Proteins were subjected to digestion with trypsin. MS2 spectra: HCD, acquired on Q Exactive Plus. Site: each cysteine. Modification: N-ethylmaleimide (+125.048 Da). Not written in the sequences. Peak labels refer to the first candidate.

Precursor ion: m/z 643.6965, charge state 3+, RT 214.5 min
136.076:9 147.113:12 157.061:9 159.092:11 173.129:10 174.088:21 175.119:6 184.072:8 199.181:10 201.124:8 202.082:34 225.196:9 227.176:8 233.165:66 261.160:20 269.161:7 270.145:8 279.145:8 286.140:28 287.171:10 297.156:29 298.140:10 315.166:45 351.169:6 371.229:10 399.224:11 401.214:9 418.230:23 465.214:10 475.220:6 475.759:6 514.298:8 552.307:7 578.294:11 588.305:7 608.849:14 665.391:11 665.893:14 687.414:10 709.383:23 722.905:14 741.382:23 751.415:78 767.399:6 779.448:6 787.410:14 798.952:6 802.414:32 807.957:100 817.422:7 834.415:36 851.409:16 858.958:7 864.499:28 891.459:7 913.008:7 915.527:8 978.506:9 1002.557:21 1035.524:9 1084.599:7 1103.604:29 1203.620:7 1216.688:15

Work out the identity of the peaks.
147.113 (y1 +K), 418.230 (y4 +PSS), 687.414 (y6 +RL), 915.527 (y8 +ID), 1002.557 (y9 +S), 1103.604 (y10 +T), 552.307 (y10(2+)), 1216.688 (y11 +L), 608.849 (y11(2+)), 665.391 (y12(2+) +I), 722.905 (y13(2+) +D), 751.415 (y14(2+) +G), 807.957 (y15(2+) +L), 864.499 (y16(2+) +I), 202.082 (b2 +NS), 315.166 (b3 +I), 798.952 (y15-H2O(2+)), 184.072 (b2-H2O), 297.156 (b3-H2O), 298.140 (b3-NH3), 174.088 (a2), 287.171 (a3), 173.129 (int(SI-CO)), 199.181 (int(IL-CO)), 201.124 (int(SI)), 227.176 (int(IL)), 286.140 (int(LGD)), 371.229 (int(SILG)), 399.224 (int(ILGD)), 665.893 (y12(2+) isotope)

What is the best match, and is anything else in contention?
NSILGDILTSIDRLPSSK, probability 90%
Further peaks fit a co-eluting peptide: FLADFRDLVSWINGM(ox)K (3+), giving 261.160 (b2), 351.169 (y3), 465.214 (y4), 578.294 (y5), 851.409 (y7), 978.506 (b8)